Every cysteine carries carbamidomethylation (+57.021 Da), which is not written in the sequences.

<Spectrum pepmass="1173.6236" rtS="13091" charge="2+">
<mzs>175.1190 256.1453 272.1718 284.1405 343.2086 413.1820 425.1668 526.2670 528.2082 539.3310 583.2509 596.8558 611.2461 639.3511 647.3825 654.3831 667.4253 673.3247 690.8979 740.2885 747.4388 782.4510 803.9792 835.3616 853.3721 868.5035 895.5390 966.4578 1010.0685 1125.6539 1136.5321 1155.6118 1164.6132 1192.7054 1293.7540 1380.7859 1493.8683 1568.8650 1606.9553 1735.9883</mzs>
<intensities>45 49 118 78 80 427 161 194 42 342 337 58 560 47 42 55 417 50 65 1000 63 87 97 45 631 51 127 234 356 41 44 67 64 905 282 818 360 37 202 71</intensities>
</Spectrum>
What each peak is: {"y1 +R": 175.1190, "y2 +P": 272.1718, "y3 +A": 343.2086, "y5 +PV": 539.3310, "y6 +K": 667.4253, "y7 +D": 782.4510, "y8 +L": 895.5390, "y11 +PTV": 1192.7054, "y11 2+": 596.8558, "y12 +T": 1293.7540, "y12 2+": 647.3825, "y13 +S": 1380.7859, "y13 2+": 690.8979, "y14 +I": 1493.8683, "y14 2+": 747.4388, "y15 +L": 1606.9553, "y15 2+": 803.9792, "y16 +E": 1735.9883, "y16 2+": 868.5035, "y18 2+ +PW": 1010.0685, "b4": 425.1668, "b5 +W": 611.2461, "b6 +E": 740.2885, "b7 +L": 853.3721, "b8 +I": 966.4578, "b7-H2O": 835.3616, "b10-H2O": 1136.5321, "a5": 583.2509, "p-H2O 2+": 1164.6132, "PW-CO internal": 256.1453, "PW internal": 284.1405, "PWE internal": 413.1820, "PWEL internal": 526.2670, "DPWE internal": 528.2082, "PWELI internal": 639.3511, "PTVLDK internal": 654.3831}
ID: (pyro)-QTDPWELISTPTVLDKPVAPR
Conf.: high, 99%
Molecular formula: C107H168N26O33
Mass error: +2.5 ppm
Matched intensity: 98%
Backbone bonds with an ion: 15 of 20
Observed mass: 2345.233 Da
Stretches of unproven order: Q1-D3, P11-V13, P17-V18

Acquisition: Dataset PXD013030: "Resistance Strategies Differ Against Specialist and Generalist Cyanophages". Recorded for this sample: organism: Synechococcus; treatment: cyanophage infection. The digestion used trypsin. Fragment spectra were generated by HCD and measured on Q Exactive.